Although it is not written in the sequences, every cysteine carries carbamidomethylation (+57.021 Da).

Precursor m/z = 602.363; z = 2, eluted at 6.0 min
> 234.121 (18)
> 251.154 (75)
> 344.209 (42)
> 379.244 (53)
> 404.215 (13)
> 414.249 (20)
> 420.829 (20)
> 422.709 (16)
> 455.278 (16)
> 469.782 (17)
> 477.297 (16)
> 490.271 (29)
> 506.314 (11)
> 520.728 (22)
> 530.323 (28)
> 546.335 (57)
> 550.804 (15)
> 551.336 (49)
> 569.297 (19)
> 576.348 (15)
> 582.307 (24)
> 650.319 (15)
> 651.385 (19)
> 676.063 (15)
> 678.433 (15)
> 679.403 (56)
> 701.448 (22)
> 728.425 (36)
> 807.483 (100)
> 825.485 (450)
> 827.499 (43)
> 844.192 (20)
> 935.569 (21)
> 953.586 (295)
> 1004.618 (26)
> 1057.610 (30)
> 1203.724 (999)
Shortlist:
* LHKPPKVQEK (confidence 99%)
Mods: none | Matched intensity: 77% | From protein: Alpha-actinin-1 (ACTN1, P12814) | Precursor neutral mass: 1202.711 Da | Order taken from the database: L1-H2, P5-K6, Q8-E9
Matched peaks: 404.22 y3 +QEK | 728.43 y6 +PKV | 825.49 y7 +P | 953.59 y8 +K | 477.30 y8++ | 251.15 b2 +LH | 379.24 b3 +K | 701.45 b6 +PPK | 1057.61 b9 +VQE | 807.48 y7-H2O | 935.57 y8-H2O | 1203.72 parent

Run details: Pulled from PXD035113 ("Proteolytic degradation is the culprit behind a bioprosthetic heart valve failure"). Sample origin: Homo sapiens. Enzymatic digestion was performed using trypsin. Measurements were performed with maXis as the instrument.